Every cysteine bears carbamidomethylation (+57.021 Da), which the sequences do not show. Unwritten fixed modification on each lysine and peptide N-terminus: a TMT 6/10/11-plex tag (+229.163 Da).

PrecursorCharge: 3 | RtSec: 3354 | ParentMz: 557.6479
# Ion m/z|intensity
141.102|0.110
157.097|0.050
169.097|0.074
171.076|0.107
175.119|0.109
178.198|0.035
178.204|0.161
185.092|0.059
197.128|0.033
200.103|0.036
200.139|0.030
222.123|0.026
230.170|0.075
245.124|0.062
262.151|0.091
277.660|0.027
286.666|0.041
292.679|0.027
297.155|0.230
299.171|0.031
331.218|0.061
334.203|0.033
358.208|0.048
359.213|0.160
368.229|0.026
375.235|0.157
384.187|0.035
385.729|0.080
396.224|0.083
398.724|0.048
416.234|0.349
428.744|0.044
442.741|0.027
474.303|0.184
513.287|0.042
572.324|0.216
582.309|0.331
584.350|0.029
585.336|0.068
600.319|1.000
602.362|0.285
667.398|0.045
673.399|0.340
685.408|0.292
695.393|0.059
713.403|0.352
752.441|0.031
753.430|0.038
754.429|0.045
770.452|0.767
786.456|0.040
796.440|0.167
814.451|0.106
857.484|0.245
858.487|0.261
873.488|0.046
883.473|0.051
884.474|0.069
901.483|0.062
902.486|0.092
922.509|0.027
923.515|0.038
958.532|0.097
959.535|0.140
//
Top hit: EGPSLTSPAQVLSR
ID confidence: almost certain, 99%
Next best: none
Elemental formula: C69[13C]4H124N19[15N]O24 | Error: +1.0 ppm | Cleavages seen: 13 of 13 | Protein match: Triokinase/FMN cyclase (Tkfc, Q8VC30) | Location: 421-434 | Protein's organism: Mus musculus | Precursor neutral mass: 1669.922 Da | Order taken from the database: none
What each peak is: 175.119 [y(1)+], 262.151 [y(2)+], 375.235 [y(3)+], 474.303 [y(4)+], 602.362 [y(5)+], 673.399 [y(6)+], 770.452 [y(7)+], 385.729 [y(7)++], 857.484 [y(8)+], 958.532 [y(9)+], 359.213 [b(1)+], 416.234 [b(2)+], 513.287 [b(3)+], 600.319 [b(4)+], 713.403 [b(5)+], 814.451 [b(6)+], 901.483 [b(7)+], 245.124 [y(2)-NH3+], 358.208 [y(3)-NH3+], 584.350 [y(5)-H2O+], 585.336 [y(5)-NH3+], 292.679 [y(5)-H2O++], 752.441 [y(7)-H2O+], 753.430 [y(7)-NH3+], 582.309 [b(4)-H2O+], 695.393 [b(5)-H2O+], 796.440 [b(6)-H2O+], 883.473 [b(7)-H2O+], 331.218 [a(1)+], 572.324 [a(4)+], 685.408 [a(5)+], 786.456 [a(6)+], 873.488 [a(7)+], 141.102 [int. PA-CO], 157.097 [int. PS-CO], 169.097 [int. PA], 185.092 [int. PS], 200.103 [int. AQ], 297.155 [int. PAQ], 299.171 [int. AQV], 384.187 [int. SPAQ], 396.224 [int. PAQV], 230.170 [tag ion], 858.487 [y(8)+ M+1]

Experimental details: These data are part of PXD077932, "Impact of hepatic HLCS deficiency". The sample originates from Mus musculus. Sample details: run type: fraction series; material: liver; genotype: Hlcs floxed; time: 24 h fasted; tmt mix: eGFP-injected control and iCre-injected Hlcs liver knockout; fraction: 14. The peptides come from proteins digested with trypsin. Mass spectrometer Orbitrap Fusion Lumos, fragmentation HCD.